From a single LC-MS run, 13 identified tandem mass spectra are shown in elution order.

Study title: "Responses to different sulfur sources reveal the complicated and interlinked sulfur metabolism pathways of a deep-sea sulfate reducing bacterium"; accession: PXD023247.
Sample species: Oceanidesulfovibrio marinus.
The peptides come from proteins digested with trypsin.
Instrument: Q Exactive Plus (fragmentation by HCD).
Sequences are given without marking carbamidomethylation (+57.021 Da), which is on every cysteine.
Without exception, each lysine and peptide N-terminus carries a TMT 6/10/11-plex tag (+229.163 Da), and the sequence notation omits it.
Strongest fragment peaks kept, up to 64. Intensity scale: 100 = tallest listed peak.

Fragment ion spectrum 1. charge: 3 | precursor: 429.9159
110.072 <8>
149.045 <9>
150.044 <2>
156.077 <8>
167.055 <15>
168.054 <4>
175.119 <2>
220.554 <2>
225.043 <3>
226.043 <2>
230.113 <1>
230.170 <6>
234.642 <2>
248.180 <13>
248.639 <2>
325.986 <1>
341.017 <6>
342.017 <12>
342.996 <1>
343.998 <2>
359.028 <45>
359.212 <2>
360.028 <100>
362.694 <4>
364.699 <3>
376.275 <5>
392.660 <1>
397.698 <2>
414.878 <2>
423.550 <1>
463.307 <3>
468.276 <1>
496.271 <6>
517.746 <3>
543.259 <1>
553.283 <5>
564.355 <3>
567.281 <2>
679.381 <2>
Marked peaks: 110.072 (imm. H); 230.170 (whole tag); 248.639 (b2^2); 359.212 (b1); 362.694 (b4^2); 376.275 (y1); 463.307 (y2); 468.276 (a2); 496.271 (b2); 564.355 (y3); 679.381 (y4)
Candidate sequences:
  EHLDTSK - probable, 90%
Theoretical neutral mass: 1286.7236 Da
Backbone bonds with an ion: 6 of 6
Measured neutral mass: 1286.726 Da

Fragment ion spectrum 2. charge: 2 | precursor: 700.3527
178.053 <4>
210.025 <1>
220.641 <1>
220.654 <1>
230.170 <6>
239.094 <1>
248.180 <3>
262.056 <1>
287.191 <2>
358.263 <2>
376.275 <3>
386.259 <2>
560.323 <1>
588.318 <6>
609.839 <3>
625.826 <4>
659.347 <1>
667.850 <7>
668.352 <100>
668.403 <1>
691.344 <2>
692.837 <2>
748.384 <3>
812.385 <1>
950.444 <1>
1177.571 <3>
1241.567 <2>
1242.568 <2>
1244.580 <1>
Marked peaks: 230.170 (whole tag); 287.191 (b1); 358.263 (a2); 376.275 (y1); 386.259 (b2); 560.323 (a4); 588.318 (b4); 668.352 (prec-64^2); 691.344 (prec-18^2); 748.384 (y4-64); 812.385 (y4); 950.444 (y6-64)
Candidate sequences:
  GVSDM[+15.9949]CEK - probable, 90%
Theoretical neutral mass: 1398.6889 Da
Backbone bonds with an ion: 4 of 7
Measured neutral mass: 1398.691 Da

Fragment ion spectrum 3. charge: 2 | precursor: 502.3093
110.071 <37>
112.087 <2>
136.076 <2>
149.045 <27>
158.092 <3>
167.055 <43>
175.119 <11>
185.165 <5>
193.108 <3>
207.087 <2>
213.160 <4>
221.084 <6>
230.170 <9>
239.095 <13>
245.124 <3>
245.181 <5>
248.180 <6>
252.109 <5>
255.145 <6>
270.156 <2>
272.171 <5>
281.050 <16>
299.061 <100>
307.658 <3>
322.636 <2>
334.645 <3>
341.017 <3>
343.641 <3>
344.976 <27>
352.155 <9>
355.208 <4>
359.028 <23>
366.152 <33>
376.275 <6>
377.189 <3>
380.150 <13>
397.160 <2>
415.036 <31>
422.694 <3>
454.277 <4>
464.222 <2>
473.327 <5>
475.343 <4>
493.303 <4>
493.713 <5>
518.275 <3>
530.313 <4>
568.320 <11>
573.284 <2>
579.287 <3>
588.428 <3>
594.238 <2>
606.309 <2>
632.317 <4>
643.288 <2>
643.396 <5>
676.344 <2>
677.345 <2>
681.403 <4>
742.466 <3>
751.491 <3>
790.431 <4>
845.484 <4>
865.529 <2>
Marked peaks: 112.087 (imm. R-17); 158.092 (y1-17); 175.119 (y1); 230.170 (whole tag); 245.124 (y2-17); 493.303 (prec-18^2); 530.313 (b3); 643.396 (b4); 742.466 (b5)
Candidate sequences:
  SNVIVSR - probable, 90%
Theoretical neutral mass: 1002.6025 Da
Backbone bonds with an ion: 4 of 6
Measured neutral mass: 1002.604 Da

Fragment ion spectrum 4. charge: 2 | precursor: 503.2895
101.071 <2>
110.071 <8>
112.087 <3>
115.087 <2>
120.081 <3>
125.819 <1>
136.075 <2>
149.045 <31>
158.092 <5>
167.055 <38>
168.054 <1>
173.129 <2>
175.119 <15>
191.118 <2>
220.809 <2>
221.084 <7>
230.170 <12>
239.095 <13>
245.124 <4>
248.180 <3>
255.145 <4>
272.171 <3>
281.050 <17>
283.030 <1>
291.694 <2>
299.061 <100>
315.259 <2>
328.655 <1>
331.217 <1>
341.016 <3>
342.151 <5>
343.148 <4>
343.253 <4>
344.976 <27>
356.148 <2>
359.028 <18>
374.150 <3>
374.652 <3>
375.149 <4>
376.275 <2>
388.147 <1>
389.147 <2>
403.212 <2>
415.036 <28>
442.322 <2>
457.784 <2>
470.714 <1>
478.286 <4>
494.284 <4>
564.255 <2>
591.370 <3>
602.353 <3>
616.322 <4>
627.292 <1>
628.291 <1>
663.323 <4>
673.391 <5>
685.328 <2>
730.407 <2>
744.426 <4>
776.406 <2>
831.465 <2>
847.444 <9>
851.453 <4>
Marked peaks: 112.087 (imm. R-17); 158.092 (y1-17); 175.119 (y1); 230.170 (whole tag); 245.124 (y2-17); 315.259 (a1); 343.253 (b1); 442.322 (b2); 494.284 (prec-18^2); 564.255 (y5); 602.353 (b3); 663.323 (y6); 673.391 (b4); 744.426 (b5); 831.465 (b6)
Candidate sequences:
  LVCAASR - probable, 90%
Theoretical neutral mass: 1004.5640 Da
Backbone bonds with an ion: 6 of 6
Measured neutral mass: 1004.564 Da

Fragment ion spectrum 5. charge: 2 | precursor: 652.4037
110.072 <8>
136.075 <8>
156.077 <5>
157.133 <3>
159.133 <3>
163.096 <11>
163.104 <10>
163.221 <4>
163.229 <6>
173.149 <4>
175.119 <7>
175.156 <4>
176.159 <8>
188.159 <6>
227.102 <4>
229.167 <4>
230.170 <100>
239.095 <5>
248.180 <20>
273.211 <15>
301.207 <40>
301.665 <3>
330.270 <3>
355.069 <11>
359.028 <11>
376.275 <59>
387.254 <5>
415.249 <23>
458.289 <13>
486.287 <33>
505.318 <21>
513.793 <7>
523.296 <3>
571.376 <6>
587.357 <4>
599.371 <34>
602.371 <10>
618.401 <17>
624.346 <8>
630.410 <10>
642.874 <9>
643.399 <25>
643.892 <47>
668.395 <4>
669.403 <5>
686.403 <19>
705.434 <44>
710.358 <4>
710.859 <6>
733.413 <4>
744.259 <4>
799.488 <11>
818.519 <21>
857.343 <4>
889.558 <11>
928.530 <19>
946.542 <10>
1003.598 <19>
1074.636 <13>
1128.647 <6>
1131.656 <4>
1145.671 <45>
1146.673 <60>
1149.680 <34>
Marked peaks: 230.170 (whole tag); 273.211 (a1); 301.207 (b1); 376.275 (y1); 387.254 (a2); 415.249 (b2); 458.289 (a3); 486.287 (b3); 505.318 (y2); 571.376 (a4); 599.371 (b4); 618.401 (y3); 643.399 (prec-18^2); 643.892 (prec-17^2); 668.395 (b5-18); 686.403 (b5); 705.434 (y4); 799.488 (b6); 818.519 (y5); 889.558 (y6); 928.530 (b7); 1003.598 (y7)
Candidate sequences:
  ANALSLEK - secure, 99%
Theoretical neutral mass: 1302.7913 Da
Backbone bonds with an ion: 7 of 7
Measured neutral mass: 1302.793 Da

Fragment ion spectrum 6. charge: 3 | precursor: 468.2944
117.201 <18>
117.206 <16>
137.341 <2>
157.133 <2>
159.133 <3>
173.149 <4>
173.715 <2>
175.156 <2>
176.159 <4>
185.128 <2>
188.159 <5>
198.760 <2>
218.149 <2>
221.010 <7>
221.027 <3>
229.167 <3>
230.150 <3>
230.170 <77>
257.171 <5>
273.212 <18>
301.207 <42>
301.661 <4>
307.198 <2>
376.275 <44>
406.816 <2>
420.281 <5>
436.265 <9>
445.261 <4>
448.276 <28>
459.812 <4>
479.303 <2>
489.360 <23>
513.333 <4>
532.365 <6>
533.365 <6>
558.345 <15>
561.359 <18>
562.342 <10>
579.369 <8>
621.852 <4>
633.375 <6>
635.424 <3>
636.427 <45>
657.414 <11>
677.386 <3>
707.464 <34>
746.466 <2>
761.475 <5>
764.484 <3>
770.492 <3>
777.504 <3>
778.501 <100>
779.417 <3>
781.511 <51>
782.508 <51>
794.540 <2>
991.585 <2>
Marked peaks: 230.170 (whole tag); 376.275 (y1); 445.261 (b2); 558.345 (b3); 562.342 (y3); 633.375 (y4); 657.414 (b4); 746.466 (y5); 770.492 (b5)
Candidate sequences:
  SQLVLAGEK - probable, 90%
Theoretical neutral mass: 1401.8597 Da
Backbone bonds with an ion: 6 of 8
Measured neutral mass: 1401.861 Da

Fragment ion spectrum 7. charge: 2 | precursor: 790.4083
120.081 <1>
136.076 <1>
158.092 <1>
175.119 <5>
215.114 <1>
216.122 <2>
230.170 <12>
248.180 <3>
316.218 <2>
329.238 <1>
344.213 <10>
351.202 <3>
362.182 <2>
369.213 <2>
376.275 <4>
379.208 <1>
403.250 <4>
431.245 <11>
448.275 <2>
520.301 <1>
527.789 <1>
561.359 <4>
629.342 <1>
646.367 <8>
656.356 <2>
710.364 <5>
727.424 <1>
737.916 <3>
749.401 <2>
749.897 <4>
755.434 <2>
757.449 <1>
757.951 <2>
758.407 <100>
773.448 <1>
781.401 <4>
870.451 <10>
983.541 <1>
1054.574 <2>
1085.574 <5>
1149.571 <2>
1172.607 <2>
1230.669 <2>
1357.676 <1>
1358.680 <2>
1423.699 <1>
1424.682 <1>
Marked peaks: 120.081 (imm. F); 158.092 (y1-17); 175.119 (y1); 215.114 (y2-17); 230.170 (whole tag); 316.218 (a1); 344.213 (b1); 362.182 (y3-17); 379.208 (y3); 403.250 (a2); 431.245 (b2); 646.367 (y6-64); 656.356 (b5); 710.364 (y6); 758.407 (prec-64^2); 781.401 (prec-18^2); 870.451 (b7); 983.541 (b8); 1054.574 (b9); 1085.574 (y11-64); 1149.571 (y11); 1172.607 (y12-64)
Candidate sequences:
  NSPGAVDIAM[+15.9949]FGR - secure, 99%
Theoretical neutral mass: 1578.8027 Da
Backbone bonds with an ion: 8 of 12
Measured neutral mass: 1578.802 Da

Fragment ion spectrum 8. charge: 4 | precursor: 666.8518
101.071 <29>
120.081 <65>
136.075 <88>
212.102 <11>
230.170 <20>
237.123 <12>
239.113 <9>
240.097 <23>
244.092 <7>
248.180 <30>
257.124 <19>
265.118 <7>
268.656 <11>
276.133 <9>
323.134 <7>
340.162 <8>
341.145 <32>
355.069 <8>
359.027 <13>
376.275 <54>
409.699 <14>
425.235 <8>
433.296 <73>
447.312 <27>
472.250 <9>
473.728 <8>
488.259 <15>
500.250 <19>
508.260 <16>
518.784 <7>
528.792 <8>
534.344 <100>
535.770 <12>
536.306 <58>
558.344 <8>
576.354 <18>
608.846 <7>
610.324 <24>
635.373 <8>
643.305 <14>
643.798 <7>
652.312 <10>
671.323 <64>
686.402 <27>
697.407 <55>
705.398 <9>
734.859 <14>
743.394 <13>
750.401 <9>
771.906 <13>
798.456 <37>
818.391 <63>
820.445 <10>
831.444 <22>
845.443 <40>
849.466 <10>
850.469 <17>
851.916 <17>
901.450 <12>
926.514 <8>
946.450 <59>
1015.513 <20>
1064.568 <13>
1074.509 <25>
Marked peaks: 120.081 (imm. F); 230.170 (whole tag); 244.092 (internal GAD); 268.656 (y2^2); 341.145 (internal PGAD); 376.275 (y1); 488.259 (y7^2); 536.306 (y2); 608.846 (b10^2); 635.373 (y3); 743.394 (b13^2); 750.401 (y4); 771.906 (b14^2); 845.443 (b15^2); 901.450 (y15-17^2); 1015.513 (b19^2)
Candidate sequences:
  INAGSSSITRPGDGFPGADVCK - probable, 90%
Theoretical neutral mass: 2663.3743 Da
Backbone bonds with an ion: 8 of 21
Measured neutral mass: 2663.378 Da

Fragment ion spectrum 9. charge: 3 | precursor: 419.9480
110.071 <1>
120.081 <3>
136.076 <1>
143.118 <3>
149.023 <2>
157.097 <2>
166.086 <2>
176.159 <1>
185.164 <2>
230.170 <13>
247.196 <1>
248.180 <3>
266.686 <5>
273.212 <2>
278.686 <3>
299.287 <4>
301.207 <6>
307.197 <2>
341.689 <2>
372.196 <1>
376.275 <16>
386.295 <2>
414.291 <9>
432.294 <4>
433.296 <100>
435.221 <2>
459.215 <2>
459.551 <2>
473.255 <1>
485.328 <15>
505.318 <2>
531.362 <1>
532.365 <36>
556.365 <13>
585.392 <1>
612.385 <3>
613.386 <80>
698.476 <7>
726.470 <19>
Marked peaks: 157.097 (internal VG); 230.170 (whole tag); 266.686 (y3^2); 273.212 (a1); 301.207 (b1); 376.275 (y1); 386.295 (a2); 414.291 (b2); 433.296 (y2); 485.328 (b3); 532.365 (y3); 556.365 (b4); 585.392 (a5); 613.386 (b5); 698.476 (a6); 726.470 (b6)
Candidate sequences:
  AIAAGIVGK - secure, 99%
Theoretical neutral mass: 1256.8222 Da
Backbone bonds with an ion: 8 of 8
Measured neutral mass: 1256.822 Da

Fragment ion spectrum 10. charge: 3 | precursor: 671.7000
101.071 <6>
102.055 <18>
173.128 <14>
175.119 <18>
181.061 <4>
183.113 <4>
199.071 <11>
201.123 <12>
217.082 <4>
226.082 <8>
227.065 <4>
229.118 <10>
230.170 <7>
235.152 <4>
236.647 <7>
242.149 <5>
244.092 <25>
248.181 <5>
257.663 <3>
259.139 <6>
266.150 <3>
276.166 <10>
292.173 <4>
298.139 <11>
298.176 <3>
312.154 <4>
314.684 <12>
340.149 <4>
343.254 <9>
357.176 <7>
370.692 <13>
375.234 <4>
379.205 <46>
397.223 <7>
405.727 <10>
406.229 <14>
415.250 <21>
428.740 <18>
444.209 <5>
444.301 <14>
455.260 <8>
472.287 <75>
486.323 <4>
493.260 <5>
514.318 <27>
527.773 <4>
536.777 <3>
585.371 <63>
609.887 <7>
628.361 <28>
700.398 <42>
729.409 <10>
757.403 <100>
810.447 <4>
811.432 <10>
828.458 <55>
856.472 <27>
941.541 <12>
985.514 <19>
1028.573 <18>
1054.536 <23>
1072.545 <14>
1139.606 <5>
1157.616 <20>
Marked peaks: 101.071 (imm. Q); 102.055 (imm. E); 173.128 (internal SL-28); 175.119 (y1); 183.113 (internal SL-18); 199.071 (internal ES-18); 201.123 (internal SL); 217.082 (internal ES); 226.082 (internal NE-18); 229.118 (internal EV); 230.170 (whole tag); 236.647 (y4^2); 242.149 (internal LQ); 244.092 (internal NE); 259.139 (y2-17); 276.166 (y2); 298.176 (internal PVT); 357.176 (internal LQD); 375.234 (y3); 405.727 (y7-18^2); 415.250 (b2); 444.209 (internal SLQD); 455.260 (y4-17); 472.287 (y4); 486.323 (a3); 514.318 (b3); 585.371 (y5); 628.361 (b4); 700.398 (y6); 729.409 (a5); 757.403 (b5); 810.447 (y7-18); 811.432 (y7-17); 828.458 (y7); 856.472 (b6); 941.541 (y8); 985.514 (b7); 1028.573 (y9); 1054.536 (b8-18); 1072.545 (b8); 1139.606 (y10-18); 1157.616 (y10)
Candidate sequences:
  GQVNEVESLQDLPVTR - secure, 99%
Theoretical neutral mass: 2012.0741 Da
Backbone bonds with an ion: 14 of 15
Measured neutral mass: 2012.078 Da

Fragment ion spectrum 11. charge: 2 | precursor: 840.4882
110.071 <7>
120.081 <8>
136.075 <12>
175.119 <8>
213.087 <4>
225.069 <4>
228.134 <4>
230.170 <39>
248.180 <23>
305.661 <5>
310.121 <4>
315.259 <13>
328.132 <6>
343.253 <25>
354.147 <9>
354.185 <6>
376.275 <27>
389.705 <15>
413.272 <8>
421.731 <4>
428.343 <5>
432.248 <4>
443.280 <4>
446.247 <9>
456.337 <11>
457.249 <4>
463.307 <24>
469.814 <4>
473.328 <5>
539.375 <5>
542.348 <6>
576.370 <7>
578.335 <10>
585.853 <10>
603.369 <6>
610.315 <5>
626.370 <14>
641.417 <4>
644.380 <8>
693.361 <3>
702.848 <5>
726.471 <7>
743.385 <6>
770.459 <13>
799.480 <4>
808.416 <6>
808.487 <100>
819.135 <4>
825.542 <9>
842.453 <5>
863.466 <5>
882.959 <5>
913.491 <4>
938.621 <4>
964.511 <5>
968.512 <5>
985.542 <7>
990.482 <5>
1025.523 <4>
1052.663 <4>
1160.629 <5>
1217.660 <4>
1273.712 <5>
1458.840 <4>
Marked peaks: 230.170 (whole tag); 315.259 (a1); 343.253 (b1); 376.275 (y1); 428.343 (a2); 456.337 (b2); 463.307 (y2); 539.375 (b3-64); 578.335 (y3); 603.369 (b3); 693.361 (y4); 808.487 (prec-64^2); 863.466 (y6); 964.511 (y7); 1160.629 (y9-64); 1217.660 (b9); 1273.712 (y10-64)
Candidate sequences:
  IIM[+15.9949]ITGLDDSK - secure, 99%
Theoretical neutral mass: 1678.9581 Da
Backbone bonds with an ion: 9 of 10
Measured neutral mass: 1678.962 Da

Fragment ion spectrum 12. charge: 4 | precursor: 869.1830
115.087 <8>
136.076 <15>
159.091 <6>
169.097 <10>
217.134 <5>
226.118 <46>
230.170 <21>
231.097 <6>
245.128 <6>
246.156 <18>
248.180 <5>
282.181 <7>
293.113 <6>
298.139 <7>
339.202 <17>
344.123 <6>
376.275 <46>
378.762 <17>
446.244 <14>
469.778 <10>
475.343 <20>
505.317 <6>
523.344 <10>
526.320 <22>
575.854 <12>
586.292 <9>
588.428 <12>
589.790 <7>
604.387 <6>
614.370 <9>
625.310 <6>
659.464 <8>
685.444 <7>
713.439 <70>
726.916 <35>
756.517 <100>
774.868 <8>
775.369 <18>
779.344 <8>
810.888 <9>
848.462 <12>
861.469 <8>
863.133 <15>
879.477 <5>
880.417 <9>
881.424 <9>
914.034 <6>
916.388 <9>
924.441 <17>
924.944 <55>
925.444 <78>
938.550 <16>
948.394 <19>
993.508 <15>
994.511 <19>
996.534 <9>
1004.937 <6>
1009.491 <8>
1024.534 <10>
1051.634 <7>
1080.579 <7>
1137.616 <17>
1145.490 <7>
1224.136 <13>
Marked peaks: 230.170 (whole tag); 246.156 (y2); 586.292 (y5); 614.370 (b4); 685.444 (a5); 713.439 (b5); 938.550 (b7); 948.394 (y17^2); 1004.937 (y18^2); 1051.634 (b8); 1145.490 (y10)
Candidate sequences:
  IVDGVPQLVESVLPQDDAHSPEEGM[+15.9949]PQDAR - probable, 90%
Theoretical neutral mass: 3472.6983 Da
Backbone bonds with an ion: 9 of 29
Measured neutral mass: 3472.703 Da

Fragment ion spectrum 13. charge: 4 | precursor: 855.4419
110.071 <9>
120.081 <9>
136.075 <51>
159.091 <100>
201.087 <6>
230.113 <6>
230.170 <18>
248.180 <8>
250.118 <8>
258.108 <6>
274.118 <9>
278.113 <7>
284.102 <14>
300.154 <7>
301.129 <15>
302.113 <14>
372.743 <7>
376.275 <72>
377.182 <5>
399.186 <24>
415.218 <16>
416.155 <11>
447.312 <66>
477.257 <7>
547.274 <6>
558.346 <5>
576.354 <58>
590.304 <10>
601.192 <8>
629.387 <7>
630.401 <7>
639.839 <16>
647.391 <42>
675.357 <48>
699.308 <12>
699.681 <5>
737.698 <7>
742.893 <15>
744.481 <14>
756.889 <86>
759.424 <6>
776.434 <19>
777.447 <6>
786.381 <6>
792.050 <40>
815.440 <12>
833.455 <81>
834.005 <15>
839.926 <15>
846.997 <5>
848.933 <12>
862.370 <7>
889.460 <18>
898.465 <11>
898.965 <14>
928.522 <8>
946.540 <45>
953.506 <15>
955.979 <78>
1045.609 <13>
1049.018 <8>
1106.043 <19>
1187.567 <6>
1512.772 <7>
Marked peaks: 110.071 (imm. H); 136.075 (imm. Y); 159.091 (imm. W); 201.087 (internal EA); 230.170 (whole tag); 250.118 (internal NY-28); 258.108 (internal GEA); 274.118 (internal DW-28); 278.113 (internal NY); 300.154 (internal EVA); 301.129 (internal WN); 302.113 (internal DW); 376.275 (y1); 377.182 (internal NYV); 399.186 (internal PSVD); 416.155 (internal DWN); 447.312 (y2); 477.257 (b7^2); 547.274 (b3); 558.346 (y3-18); 576.354 (y3); 590.304 (b9^2); 629.387 (y4-18); 639.839 (b10^2); 647.391 (y4); 675.357 (b11^2); 699.308 (internal PSVDWN); 756.889 (b12^2); 759.424 (b5); 776.434 (y5); 815.440 (y6-18); 833.455 (y6); 839.926 (b14-18^2); 848.933 (b14^2); 889.460 (b15-18^2); 898.465 (b15^2); 898.965 (b15^2 13C); 928.522 (y7-18); 946.540 (y7); 953.506 (b7); 955.979 (b16^2); 1045.609 (y8); 1049.018 (b17^2); 1106.043 (b18^2); 1187.567 (b19^2); 1512.772 (b12)
Candidate sequences:
  AMDVIGHPEVAYPSVDWNYVLGEAEAK - secure, 99%
Theoretical neutral mass: 3417.7321 Da
Backbone bonds with an ion: 20 of 26
Measured neutral mass: 3417.738 Da